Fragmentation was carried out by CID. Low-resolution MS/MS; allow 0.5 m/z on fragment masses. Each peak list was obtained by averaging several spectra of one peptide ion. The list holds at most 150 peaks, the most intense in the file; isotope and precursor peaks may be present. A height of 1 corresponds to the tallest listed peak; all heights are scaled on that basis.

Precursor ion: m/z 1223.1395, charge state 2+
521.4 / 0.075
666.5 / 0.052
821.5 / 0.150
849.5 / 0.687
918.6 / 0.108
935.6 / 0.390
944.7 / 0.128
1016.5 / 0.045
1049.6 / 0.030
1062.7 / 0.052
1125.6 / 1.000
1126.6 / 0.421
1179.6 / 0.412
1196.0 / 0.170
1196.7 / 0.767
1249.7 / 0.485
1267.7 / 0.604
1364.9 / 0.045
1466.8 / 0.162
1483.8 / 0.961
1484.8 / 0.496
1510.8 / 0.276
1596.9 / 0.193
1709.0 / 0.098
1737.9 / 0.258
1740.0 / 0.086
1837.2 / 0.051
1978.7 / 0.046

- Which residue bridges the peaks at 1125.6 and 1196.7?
  The residue mass of alanine (A) is 71.0, which matches the gap of 71.1.

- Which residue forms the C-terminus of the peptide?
  K = lysine.

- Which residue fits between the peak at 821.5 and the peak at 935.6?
  The step is 114.1; asparagine (N) has residue mass 114.0 and matches it.

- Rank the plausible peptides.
  [+304.2054]-DTAEQIYAANENLQEK[+304.2054] (confidence 0.99)

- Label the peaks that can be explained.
  b7 = 1125.6, y10 = 1483.8, b8 = 1196.7, b5 = 849.5, b9 = 1267.7, y10 isotope = 1484.8, y8 = 1249.7, b7 isotope = 1126.6, b8-NH3 = 1179.6, y5 = 935.6, b11 = 1510.8, b13 = 1737.9, y11 = 1596.9, y10-NH3 = 1466.8, y4 = 821.5, b6-H2O = 944.7, y5-NH3 = 918.6, b2 = 521.4, b10-NH3 = 1364.9

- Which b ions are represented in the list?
  b2, b5, b7, b8, b9, b11 and b13.

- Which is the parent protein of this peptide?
  Acetyl-coenzyme A carboxylase carboxyl transferase subunit alpha, chloroplastic (CAC3, Q9LD43), residues 636 to 651.

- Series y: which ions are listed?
  y4, y5, y8, y10 and y11.